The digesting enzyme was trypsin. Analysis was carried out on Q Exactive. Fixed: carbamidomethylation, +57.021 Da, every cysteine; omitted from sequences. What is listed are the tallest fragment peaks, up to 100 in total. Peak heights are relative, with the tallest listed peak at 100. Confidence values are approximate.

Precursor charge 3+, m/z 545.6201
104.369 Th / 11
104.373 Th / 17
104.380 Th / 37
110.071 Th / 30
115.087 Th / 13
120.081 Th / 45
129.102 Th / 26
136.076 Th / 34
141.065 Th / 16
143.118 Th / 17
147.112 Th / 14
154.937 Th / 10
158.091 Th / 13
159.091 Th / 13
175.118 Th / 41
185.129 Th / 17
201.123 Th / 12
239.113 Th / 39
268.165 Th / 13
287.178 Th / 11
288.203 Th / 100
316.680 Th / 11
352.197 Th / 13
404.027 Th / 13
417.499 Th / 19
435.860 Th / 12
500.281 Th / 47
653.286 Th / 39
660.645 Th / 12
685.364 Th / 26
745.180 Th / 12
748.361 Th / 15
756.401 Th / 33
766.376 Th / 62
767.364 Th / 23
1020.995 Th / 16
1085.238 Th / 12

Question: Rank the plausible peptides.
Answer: THLDADLLAANPDLR
Confidence: very strong

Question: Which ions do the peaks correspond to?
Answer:
ion	m/z
y1	175.118
y2	288.203
y4	500.281
y6	685.364
y7	756.401
b2	239.113
b3	352.197
b6	653.286
b7	766.376
y1-NH3	158.091
b7-H2O	748.361
int LA	185.129
immonium H	110.071

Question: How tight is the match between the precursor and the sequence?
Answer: That is an error of -2.4 ppm, since the calculated m/z is 545.6214.